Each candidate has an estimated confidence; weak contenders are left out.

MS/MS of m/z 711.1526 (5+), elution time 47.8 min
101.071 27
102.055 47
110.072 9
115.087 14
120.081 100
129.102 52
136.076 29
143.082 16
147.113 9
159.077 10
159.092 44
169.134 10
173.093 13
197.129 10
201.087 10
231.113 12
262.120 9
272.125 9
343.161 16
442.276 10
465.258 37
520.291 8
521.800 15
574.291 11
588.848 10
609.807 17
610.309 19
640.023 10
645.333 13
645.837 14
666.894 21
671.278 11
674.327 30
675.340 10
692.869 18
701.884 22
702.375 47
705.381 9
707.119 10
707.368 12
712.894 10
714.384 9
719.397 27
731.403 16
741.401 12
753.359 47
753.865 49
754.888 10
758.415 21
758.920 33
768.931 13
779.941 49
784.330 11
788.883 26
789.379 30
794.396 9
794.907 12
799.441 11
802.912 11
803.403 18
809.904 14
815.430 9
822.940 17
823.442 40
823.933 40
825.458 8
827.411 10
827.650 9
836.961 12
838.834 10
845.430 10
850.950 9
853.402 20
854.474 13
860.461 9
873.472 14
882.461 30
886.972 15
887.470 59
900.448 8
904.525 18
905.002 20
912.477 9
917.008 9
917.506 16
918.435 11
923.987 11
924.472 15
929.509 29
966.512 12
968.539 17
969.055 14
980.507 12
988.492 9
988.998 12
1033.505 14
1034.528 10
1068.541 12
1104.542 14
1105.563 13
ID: FNEMERLLAKDGLSLEEASAEAMEARWQQAK
ID confidence: 90%
Modified residues: none; Chemical formula: C152H243N43O51S2; Monoisotopic mass: 3550.7185 Da; Precursor mass error: +2.3 ppm; Matched intensity: 37%; Bond coverage: 12 of 30; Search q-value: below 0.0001; Observed mass: 3550.727 Da
What each peak is: {"147.113": "y1 +K", "887.470": "y7", "574.291": "y9²⁺ +ME", "609.807": "y10²⁺ +A", "753.359": "y13²⁺ +SAE", "788.883": "y14²⁺ +A", "853.402": "y15²⁺ +E", "262.120": "b2 +FN", "1033.505": "b8", "1104.542": "b9 +A", "674.327": "b11²⁺ +KD", "802.912": "b14²⁺ +GLS", "923.987": "b16²⁺ +LE", "988.492": "b17²⁺ +E", "129.102": "y1-H2O", "794.396": "b14-NH3²⁺", "850.950": "b15-NH3²⁺", "272.125": "internal AEA", "101.071": "Q immonium", "102.055": "E immonium", "120.081": "F immonium", "159.092": "W immonium", "610.309": "y10²⁺ M+1", "753.865": "y13²⁺ M+1", "789.379": "y14²⁺ M+1", "988.998": "b17²⁺ M+1"}

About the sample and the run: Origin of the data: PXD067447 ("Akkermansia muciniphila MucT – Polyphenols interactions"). Sample source (organism): Akkermansia muciniphila ATCC BAA-835. Experimental condition: strain: MucT (ATCC BAA-835); material: cells; medium: basal medium; treatment: vehicle control; time: 12 h. Digestion protease: trypsin. Spectra were acquired by HCD fragmentation; the instrument was Orbitrap Exploris 480.